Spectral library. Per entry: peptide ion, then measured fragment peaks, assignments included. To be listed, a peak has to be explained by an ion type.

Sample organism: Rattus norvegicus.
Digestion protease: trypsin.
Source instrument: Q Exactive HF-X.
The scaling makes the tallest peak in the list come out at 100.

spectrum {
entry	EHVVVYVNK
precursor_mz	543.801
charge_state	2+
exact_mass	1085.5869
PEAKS
239.110(9) = a2
244.130(20) = y2-NH3
249.100(100) = b2-H2O
261.160(56) = y2
263.140(15) = internal-VY
267.110(97) = b2
348.170(35) = b3-H2O
360.220(24) = y3
362.210(21) = internal-VVY
366.180(57) = b3
377.180(6) = internal-YVN
437.250(4) = a4
447.240(23) = b4-H2O
461.280(17) = internal-VVVY
465.250(21) = b4
479.280(10) = y8^2+
523.290(25) = y4
534.800(5) = prec-H2O^2+
546.300(17) = b5-H2O
564.310(20) = b5
622.360(18) = y5
709.370(5) = b6-H2O
721.420(28) = y6
727.370(16) = b6
820.490(21) = y7
}
ID confidence: very high

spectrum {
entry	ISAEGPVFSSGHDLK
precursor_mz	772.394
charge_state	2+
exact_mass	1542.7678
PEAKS
201.120(31) = b2
254.150(72) = b3-H2O
258.110(28) = internal-AEG
260.200(42) = y2
272.160(16) = b3
288.120(25) = internal-SAE
345.140(22) = internal-SAEG
512.280(18) = y4
543.780(23) = y10^2+
569.310(14) = y5
572.290(22) = y11^2+
628.310(13) = y12-NH3^2+
639.320(10) = y6-NH3
656.330(33) = y6
725.350(13) = y7-H2O
743.370(73) = y7
872.440(13) = y8-H2O
890.440(100) = y8
989.510(13) = y9
1086.560(67) = y10
1143.570(86) = y11
1272.620(23) = y12
1284.590(12) = b13
1343.660(20) = y13
1430.670(13) = y14
}
ID confidence: very high

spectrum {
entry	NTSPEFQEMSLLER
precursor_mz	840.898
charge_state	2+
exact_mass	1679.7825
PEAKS
216.100(94) = b2
227.100(33) = internal-PE
258.110(11) = internal-QE
285.120(10) = b3-H2O
304.160(12) = y2
374.170(16) = internal-PEF
417.250(12) = y3
502.230(7) = internal-PEFQ
530.330(7) = y4
617.360(25) = y5
681.330(5) = y11-NH3^2+
689.840(27) = y11^2+
748.400(30) = y6
877.450(42) = y7
988.470(10) = y8-NH3
1005.500(38) = y8
1152.560(65) = y9
1281.610(23) = y10
1378.660(100) = y11
1465.700(18) = y12
}
ID confidence: very high

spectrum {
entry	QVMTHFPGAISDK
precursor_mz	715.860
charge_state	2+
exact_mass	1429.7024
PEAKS
200.140(41) = a2
210.120(13) = b2-H2O
226.120(13) = internal-PGA
228.130(23) = b2
262.140(21) = y2
339.200(9) = internal-PGAI
341.160(6) = b3-H2O
342.150(6) = b3-NH3
349.170(48) = y3
359.170(5) = b3
386.180(7) = internal-THF
462.260(10) = y4
486.260(11) = y9^2+
517.220(6) = internal-MTHF
541.260(14) = internal-PGAISD
579.270(11) = b5-H2O
580.250(28) = b5-NH3
590.310(9) = y6
597.280(7) = b5
602.290(6) = y11^2+
669.360(9) = y7-H2O
687.370(100) = y7
706.860(15) = prec-H2O^2+
707.350(31) = prec-NH3^2+
726.340(11) = b6-H2O
727.330(24) = b6-NH3
744.350(9) = b6
834.430(40) = y8
951.450(7) = b9-H2O
952.440(10) = b9-NH3
971.490(14) = y9
1065.520(5) = b10-NH3
1072.550(11) = y10
1203.580(16) = y11
}
ID confidence: very high